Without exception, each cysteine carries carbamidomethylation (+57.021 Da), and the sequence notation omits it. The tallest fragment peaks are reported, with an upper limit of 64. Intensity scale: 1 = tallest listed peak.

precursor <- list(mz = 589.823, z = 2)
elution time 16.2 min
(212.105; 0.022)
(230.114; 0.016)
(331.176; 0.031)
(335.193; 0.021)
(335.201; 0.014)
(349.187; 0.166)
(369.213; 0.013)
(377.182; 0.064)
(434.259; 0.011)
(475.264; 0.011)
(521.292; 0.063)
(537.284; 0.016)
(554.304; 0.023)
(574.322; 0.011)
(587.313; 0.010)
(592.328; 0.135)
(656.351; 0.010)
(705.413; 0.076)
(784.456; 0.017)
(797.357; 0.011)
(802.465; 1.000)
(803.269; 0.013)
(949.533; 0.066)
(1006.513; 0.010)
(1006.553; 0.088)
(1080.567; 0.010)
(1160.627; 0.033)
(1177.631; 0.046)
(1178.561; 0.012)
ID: ATGFPIASVSTK, probability 99%
Formula: C53H87N13O17 | Bond coverage: 9 of 11 | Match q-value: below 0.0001 | Observed mass: 1177.631 Da | Order taken from the database: S10-K12
Peak identities:
(212.105; 0.022) = b3-H2O
(230.114; 0.016) = b3
(331.176; 0.031) = none
(335.193; 0.021) = y3
(335.201; 0.014) = none
(349.187; 0.166) = a4
(369.213; 0.013) = internal PIAS
(377.182; 0.064) = b4
(434.259; 0.011) = y4
(475.264; 0.011) = none
(521.292; 0.063) = y5
(537.284; 0.016) = none
(554.304; 0.023) = y11++
(574.322; 0.011) = y6-H2O
(587.313; 0.010) = b6
(592.328; 0.135) = y6
(656.351; 0.010) = none
(705.413; 0.076) = y7
(784.456; 0.017) = y8-H2O
(797.357; 0.011) = none
(802.465; 1.000) = y8
(803.269; 0.013) = none
(949.533; 0.066) = y9
(1006.513; 0.010) = none
(1006.553; 0.088) = y10
(1080.567; 0.010) = none
(1160.627; 0.033) = none
(1177.631; 0.046) = none
(1178.561; 0.012) = none

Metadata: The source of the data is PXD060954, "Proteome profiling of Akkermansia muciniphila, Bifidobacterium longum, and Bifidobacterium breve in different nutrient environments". Derived from Akkermansia muciniphila ATCC BAA-835. The sample: strain: ATCC BAA-835; treatment: monoculture; medium: BHI base medium; material: cell pellet; time: 24 h. Proteins were cut into peptides with trypsin. Tandem mass spectra were obtained on timsTOF Pro.